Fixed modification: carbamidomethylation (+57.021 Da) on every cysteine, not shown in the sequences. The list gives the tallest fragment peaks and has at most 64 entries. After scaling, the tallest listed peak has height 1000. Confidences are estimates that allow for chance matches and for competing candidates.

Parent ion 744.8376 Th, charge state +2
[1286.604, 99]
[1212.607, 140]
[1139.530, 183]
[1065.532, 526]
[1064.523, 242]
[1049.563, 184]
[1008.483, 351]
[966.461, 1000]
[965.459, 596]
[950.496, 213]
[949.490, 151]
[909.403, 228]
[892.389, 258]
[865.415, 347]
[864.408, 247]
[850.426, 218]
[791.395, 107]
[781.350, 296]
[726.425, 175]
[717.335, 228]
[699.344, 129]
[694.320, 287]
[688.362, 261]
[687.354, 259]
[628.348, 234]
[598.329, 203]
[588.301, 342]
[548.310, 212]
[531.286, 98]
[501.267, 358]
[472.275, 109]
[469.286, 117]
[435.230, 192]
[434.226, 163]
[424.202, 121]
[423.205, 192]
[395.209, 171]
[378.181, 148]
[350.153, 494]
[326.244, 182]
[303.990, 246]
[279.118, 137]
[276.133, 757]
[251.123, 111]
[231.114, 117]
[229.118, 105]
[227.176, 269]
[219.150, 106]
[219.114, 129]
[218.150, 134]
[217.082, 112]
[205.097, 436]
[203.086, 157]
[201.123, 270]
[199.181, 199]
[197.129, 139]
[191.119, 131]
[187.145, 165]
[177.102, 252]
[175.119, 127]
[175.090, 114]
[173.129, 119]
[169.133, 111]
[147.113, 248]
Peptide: MAFMVQSPMFDGK
Estimated confidence: 99%
Lower-ranked matches: n/a
Modifications: none
Theoretical neutral mass: 1487.6611 Da
Intensity explained: 20%
Taxon: Bos taurus
Neutral mass: 1487.661 Da
Peaks accounted for: 147.11 [y1]; 175.09 [a2]; 203.09 [b2]; 350.15 [b3]; 694.32 [y6]; 781.35 [y7]; 864.41 [a8]; 892.39 [b8]; 909.40 [y8]; 1008.48 [y9]; 1139.53 [y10]; 1286.60 [y11]

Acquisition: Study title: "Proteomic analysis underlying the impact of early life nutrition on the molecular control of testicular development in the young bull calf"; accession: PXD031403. Source species: Bos taurus. Sample details: material: testes parenchyma. Peptides were produced with trypsin as the protease. These are HCD spectra acquired on Q Exactive.